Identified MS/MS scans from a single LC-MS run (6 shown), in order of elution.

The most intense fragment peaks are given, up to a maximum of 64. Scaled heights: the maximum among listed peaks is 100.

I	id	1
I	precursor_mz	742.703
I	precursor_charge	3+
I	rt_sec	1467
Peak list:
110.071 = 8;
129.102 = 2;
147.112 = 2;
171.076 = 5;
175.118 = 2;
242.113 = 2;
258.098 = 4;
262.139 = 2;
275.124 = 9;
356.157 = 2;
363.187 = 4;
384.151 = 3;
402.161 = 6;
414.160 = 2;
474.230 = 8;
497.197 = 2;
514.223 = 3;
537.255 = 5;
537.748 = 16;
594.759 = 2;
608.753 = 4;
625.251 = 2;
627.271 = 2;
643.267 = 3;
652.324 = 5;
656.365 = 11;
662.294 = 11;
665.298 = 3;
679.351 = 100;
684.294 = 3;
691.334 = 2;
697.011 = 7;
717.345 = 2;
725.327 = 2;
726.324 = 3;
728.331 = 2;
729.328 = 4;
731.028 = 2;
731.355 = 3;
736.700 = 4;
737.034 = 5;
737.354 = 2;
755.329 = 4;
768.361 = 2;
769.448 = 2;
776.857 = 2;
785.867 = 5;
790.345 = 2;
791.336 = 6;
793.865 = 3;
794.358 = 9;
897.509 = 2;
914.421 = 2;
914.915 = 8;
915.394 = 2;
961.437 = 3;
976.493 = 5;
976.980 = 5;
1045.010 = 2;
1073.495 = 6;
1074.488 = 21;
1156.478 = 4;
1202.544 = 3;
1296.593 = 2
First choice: HHSDGSVSQSGHLQLPPVTDK 0.90
What each peak is:
110.071  imm(H)
129.102  y1-H2O
147.112  y1
262.139  y2
275.124  b2
363.187  y3
608.753  b12²⁺
656.365  y6
665.298  b13²⁺
697.011  y20³⁺
729.328  b14²⁺
736.700  precursor-H2O³⁺
737.034  precursor-NH3³⁺
769.448  y7
776.857  b15-H2O²⁺
785.867  b15²⁺
897.509  y8
976.493  y19²⁺
1045.010  y20²⁺

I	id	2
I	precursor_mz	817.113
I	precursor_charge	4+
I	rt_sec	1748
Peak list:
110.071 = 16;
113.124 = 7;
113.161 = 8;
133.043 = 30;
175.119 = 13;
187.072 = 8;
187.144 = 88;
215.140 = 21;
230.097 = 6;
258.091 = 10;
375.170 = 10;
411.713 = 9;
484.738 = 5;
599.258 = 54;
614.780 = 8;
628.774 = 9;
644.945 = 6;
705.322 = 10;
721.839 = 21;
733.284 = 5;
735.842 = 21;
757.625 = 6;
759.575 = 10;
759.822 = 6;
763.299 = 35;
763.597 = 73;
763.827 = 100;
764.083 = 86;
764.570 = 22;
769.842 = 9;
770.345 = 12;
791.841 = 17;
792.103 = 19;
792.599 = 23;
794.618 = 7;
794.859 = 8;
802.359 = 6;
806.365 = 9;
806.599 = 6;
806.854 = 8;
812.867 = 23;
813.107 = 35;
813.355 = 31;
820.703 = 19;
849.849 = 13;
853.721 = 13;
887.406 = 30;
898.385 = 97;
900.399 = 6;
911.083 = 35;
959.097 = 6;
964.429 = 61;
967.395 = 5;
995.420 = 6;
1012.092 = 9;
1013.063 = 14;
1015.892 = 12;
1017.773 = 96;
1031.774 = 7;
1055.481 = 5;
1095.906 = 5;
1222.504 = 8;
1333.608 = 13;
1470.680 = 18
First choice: TLC[Carbamidomethyl]C[Carbamidomethyl]ATVGRAWGHPC[Carbamidomethyl]EMC[Carbamidomethyl]PAQPHPC[Carbamidomethyl]RR 0.99
What each peak is:
110.071  imm(H)
133.043  imm(C(cam))
175.119  y1
187.144  a2
215.140  b2
230.097  internal PC[Carbamidomethyl]-CO
258.091  internal PC[Carbamidomethyl]
375.170  b3
411.713  y6²⁺
599.258  y14³⁺
644.945  y15³⁺
705.322  y11²⁺
735.842  b13²⁺
769.842  y12²⁺
770.345  y12²⁺+i
820.703  y20³⁺
849.849  y13²⁺
853.721  y21³⁺
887.406  y22³⁺
898.385  y14²⁺
911.083  y23³⁺
964.429  y24³⁺
995.420  y16²⁺
1017.773  y25³⁺
1222.504  b21²⁺
1333.608  b12
1470.680  b13

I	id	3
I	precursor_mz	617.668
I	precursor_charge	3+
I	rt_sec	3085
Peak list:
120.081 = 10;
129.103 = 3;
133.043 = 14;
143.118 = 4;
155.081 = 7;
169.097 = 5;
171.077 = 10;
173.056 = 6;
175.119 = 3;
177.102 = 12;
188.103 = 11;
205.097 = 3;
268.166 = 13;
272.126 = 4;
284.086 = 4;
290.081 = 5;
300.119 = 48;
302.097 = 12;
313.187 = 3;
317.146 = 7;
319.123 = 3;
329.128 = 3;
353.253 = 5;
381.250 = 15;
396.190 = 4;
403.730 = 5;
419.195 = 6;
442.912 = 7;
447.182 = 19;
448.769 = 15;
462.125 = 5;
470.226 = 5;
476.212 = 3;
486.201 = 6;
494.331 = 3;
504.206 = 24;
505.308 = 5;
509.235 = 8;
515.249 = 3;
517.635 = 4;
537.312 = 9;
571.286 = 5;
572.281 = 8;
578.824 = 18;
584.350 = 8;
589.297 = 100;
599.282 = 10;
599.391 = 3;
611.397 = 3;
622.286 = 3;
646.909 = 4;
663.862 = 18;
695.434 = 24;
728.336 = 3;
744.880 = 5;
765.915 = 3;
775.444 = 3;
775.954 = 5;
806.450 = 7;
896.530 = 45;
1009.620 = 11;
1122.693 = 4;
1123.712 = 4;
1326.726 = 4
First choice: DGEC[Carbamidomethyl]PAVIIPSKPLAQR 0.90
What each peak is:
133.043  imm(C(cam))
173.056  b2
175.119  y1
268.166  internal PAV
284.086  b3-H2O
302.097  b3
313.187  internal PSK
329.128  internal C[Carbamidomethyl]PA
381.250  internal PAVI
448.769  y8²⁺
462.125  b4
494.331  internal PAVII
505.308  y9²⁺
584.350  y5
611.397  y11²⁺
646.909  y12²⁺
695.434  y13²⁺
765.915  b15-H2O²⁺
775.444  y14²⁺
896.530  y8
1009.620  y9
1122.693  y10

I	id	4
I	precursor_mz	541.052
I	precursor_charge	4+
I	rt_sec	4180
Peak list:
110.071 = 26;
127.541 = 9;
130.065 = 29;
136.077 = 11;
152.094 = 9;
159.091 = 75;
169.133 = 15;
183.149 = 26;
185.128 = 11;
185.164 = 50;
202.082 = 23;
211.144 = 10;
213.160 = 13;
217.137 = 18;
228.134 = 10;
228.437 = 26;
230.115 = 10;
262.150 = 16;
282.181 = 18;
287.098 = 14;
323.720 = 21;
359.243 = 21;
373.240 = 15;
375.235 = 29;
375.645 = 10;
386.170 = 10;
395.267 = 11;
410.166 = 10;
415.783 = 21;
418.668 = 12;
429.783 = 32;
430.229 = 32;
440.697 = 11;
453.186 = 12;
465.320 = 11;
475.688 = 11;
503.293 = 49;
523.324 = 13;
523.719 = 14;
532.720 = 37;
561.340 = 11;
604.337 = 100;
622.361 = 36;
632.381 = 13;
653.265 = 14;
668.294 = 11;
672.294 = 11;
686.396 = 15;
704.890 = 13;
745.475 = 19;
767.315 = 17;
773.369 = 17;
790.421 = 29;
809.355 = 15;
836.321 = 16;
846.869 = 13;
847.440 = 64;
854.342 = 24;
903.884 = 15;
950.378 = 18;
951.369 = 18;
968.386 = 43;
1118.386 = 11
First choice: HKVPVIALVGNDAGWTQISR 0.99
What each peak is:
110.071  imm(H)
159.091  imm(W)
262.150  y2
287.098  internal GND
373.240  b7²⁺
375.235  y3
386.170  internal VGND
429.783  b8²⁺
430.229  internal TQIS
503.293  y4
561.340  b5
604.337  y5
622.361  b12²⁺
686.396  b14²⁺
745.475  b7
790.421  y6
847.440  y7

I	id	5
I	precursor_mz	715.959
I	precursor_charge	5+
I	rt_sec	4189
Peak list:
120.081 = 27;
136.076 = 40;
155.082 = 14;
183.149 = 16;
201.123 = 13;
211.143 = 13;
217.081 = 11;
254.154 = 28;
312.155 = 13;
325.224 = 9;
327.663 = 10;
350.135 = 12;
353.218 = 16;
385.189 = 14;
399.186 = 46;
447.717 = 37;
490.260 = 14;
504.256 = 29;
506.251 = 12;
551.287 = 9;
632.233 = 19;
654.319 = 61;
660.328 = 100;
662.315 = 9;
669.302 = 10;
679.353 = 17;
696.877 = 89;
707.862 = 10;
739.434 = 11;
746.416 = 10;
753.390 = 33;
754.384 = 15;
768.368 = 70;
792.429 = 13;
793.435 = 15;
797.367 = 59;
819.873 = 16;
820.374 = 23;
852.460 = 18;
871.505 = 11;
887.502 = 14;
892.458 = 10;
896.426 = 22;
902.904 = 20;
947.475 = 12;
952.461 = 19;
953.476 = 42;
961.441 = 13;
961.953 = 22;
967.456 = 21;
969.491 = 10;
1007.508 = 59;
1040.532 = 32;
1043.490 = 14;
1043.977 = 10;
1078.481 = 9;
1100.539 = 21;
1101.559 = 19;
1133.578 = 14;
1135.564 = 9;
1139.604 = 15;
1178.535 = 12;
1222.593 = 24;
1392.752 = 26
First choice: RPHDYQPLPGM[Oxidation]SENPSVYVPGVVSTVVPDSAHK 0.90
What each peak is:
136.076  imm(Y)
155.082  internal PG
183.149  internal PL-CO
201.123  internal TV
211.143  internal PL
217.081  internal SE
312.155  internal VPD
327.663  y6²⁺
353.218  internal VPGV
399.186  b6²⁺
447.717  b7²⁺
504.256  b8²⁺
506.251  b4
632.233  internal PGM[Oxidation]SEN
654.319  y6
669.302  b5
696.877  y14²⁺
746.416  y15²⁺
753.390  y7
797.367  b6
819.873  b14²⁺
820.374  b14²⁺+i
852.460  y8
902.904  b16-H2O²⁺
961.441  b17²⁺
1007.508  b8
1040.532  y10
1139.604  y11
1392.752  y14

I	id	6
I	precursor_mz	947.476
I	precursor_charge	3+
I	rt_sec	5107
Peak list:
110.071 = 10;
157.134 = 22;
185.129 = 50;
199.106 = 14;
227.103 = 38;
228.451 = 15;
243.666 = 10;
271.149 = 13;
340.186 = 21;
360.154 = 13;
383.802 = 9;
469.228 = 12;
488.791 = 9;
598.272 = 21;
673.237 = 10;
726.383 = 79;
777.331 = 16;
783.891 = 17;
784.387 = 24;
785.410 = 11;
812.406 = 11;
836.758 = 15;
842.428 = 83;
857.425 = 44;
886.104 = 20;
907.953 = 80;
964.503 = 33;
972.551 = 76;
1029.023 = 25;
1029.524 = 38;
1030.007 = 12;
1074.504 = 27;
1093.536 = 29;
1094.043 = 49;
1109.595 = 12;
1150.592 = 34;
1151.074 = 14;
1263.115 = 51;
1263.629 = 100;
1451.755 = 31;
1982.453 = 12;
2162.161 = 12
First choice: ALMPELEELTFDPSSAHPSLVVSASGR 0.90
What each peak is:
110.071  imm(H)
157.134  a2
185.129  b2
199.106  internal PE-CO
227.103  internal PE
340.186  internal PEL
360.154  internal FDP
469.228  internal PELE
598.272  internal PELEE
726.383  y15²⁺
783.891  y16²⁺
784.387  b7
857.425  y17²⁺
886.104  y25³⁺
907.953  y18²⁺
964.503  y19²⁺
972.551  y10
1029.023  y20²⁺
1029.524  y20²⁺+i
1074.504  b20-H2O²⁺
1093.536  y21²⁺
1094.043  y21²⁺+i
1109.595  y11
1263.115  y24²⁺
1451.755  y15

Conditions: Source organism: Rattus norvegicus. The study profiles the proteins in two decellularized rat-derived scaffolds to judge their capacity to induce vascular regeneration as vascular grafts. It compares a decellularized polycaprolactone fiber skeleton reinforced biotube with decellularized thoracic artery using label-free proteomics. Decellularized scaffolds trypsin-digested; peptides separated on EASY-nLC 1000 nano-UHPLC, NSI ionization, analysed label-free (4D) on Orbitrap Exploris 480. Digestion was done with trypsin. Method used for fragmentation: HCD.